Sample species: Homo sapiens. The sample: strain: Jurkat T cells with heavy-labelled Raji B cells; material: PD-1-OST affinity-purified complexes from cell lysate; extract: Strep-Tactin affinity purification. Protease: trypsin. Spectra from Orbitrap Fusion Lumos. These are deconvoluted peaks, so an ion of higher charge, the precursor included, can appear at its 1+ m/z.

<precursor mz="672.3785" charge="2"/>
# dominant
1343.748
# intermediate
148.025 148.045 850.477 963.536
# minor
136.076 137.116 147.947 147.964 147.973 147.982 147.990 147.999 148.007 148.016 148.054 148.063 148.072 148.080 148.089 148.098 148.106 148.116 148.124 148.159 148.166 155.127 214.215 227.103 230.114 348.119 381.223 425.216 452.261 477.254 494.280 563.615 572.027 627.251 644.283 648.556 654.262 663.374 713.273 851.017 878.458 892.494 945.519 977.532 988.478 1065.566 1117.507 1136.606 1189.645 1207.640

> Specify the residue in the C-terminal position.
Lysine, symbol K.

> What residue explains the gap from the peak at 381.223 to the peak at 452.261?
The match is alanine (A): gap 71.038, residue mass 71.037.

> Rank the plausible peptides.
K(+8.01)AASQPTSLAPEK(+8.01), probability 99%

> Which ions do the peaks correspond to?
prec+: 1343.748
y8+: 850.477
b10+: 963.536
y3+: 381.223
y12+: 1207.640
y1-H2O+: 137.116
y11+: 1136.606
internal AAS: 230.114
y10+: 1065.566
y1+: 155.127
prec-H2O++: 663.374
b5+: 494.280
b5-NH3+: 477.254
y4+: 452.261
b9+: 892.494
b10-H2O+: 945.519

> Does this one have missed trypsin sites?
Zero.

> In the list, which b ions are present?
b5, b9 and b10.